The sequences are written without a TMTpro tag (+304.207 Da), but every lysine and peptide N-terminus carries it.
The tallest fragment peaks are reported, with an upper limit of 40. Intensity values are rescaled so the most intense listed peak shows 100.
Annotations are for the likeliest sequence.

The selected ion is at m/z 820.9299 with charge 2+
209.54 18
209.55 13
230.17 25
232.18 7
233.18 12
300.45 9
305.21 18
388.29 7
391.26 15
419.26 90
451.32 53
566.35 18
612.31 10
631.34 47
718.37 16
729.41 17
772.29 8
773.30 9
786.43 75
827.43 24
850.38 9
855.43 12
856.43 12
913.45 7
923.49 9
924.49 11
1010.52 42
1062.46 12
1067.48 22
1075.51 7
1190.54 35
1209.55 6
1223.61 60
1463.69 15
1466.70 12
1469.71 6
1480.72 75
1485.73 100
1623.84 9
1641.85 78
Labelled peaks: 451.32: y1 +K, 566.35: y2 +D, 729.41: y3 +Y, 786.43: y4 +G, 923.49: y5 +H, 1010.52: y6 +S, 419.26: b1 +N, 631.34: b3 +PD, 718.37: b4 +S, 855.43: b5 +H, 1075.51: b7 +GY, 1190.54: b8 +D, 391.26: a1, 827.43: a5, 305.21: tag ion, 856.43: b5 M+1
Likeliest peptide: NPDSHGYDK
ID confidence: very high
Elemental formula: C59[13C]14H111N15[15N]4O23 | Precursor error: +0.1 ppm | Explained intensity: 48% | Bond coverage: 7 of 8 | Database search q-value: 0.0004 | Source protein: NADH dehydrogenase [ubiquinone] 1 beta subcomplex subunit 11, mitochondrial (NDUFB11, Q9NX14) | Organism: Homo sapiens

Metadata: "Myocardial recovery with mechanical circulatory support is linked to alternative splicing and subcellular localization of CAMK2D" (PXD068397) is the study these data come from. Sample: Homo sapiens. The protease here was trypsin. MS instrument: Q Exactive HF-X. Multiply charged fragments may be listed at their singly charged m/z, since the data were charge-deconvoluted.